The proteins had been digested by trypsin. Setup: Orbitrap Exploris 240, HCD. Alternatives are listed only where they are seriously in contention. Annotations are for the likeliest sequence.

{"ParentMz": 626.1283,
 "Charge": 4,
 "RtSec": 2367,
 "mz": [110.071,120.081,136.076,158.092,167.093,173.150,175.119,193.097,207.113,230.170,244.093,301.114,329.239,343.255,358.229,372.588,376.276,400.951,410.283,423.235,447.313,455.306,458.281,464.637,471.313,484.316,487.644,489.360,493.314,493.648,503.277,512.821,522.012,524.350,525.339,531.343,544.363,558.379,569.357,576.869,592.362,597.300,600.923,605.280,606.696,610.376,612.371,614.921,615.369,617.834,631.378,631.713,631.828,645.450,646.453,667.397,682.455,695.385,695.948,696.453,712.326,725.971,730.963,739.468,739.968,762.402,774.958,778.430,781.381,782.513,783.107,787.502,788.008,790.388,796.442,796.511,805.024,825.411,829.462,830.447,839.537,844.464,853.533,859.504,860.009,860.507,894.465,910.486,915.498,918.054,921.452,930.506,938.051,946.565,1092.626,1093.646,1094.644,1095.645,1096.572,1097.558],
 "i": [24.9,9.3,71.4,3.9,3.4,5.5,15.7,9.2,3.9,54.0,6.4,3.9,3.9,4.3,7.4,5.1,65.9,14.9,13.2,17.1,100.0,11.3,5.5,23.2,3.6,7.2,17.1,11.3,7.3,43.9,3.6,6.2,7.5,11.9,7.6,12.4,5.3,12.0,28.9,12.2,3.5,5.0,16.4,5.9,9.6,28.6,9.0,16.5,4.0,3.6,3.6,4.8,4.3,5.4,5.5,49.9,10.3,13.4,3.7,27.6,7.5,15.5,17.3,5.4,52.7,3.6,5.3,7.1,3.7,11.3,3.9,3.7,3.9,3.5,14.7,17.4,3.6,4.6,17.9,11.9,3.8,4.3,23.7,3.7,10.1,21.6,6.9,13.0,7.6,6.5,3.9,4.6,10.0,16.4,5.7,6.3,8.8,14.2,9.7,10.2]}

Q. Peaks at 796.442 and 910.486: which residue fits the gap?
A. The two peaks differ by 114.044; this matches asparagine (N), residue mass 114.043.

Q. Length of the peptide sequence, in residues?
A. It contains 14 residues.

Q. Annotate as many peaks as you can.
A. imm. Y (136.08); whole tag (230.17); internal-NE (244.09); internal-NEG (301.11); b4+++ (372.59); y1 (376.28); b5+++ (410.28); y2 (447.31); b6+++ (464.64); b7+++ (493.65); y7-H2O++ (503.28); b8+++ (531.34); b4++ (558.38); b9+++ (569.36); y3-H2O (592.36); y3 (610.38); b10+++ (612.37); b5++ (614.92); b11+++ (631.38); b11+++ isotope (631.71); y4 (667.40); b6++ (696.45); b7-H2O++ (730.96); b7++ (739.97); y5-H2O (778.43); b8-H2O++ (787.50); b8-H2O++ isotope (788.01); y5 (796.44); b8++ (796.51); b9++ (853.53); y6 (910.49); b10++ (918.05); b11-NH3++ (938.05); b11++ (946.57)

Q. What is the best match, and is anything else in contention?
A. [+229.1629]-K[+229.1629]K[+229.1629]GNIYSLNEGYAK[+229.1629] (secure)

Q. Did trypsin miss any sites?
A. 2 missed, following K1 and K2.

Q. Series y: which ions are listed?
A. y1, y2, y3, y4, y5 and y6.

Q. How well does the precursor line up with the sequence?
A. The mass error is +0.6 ppm, as the calculated m/z is 626.1279.

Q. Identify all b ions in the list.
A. b4, b5, b6, b7, b8, b9, b10 and b11.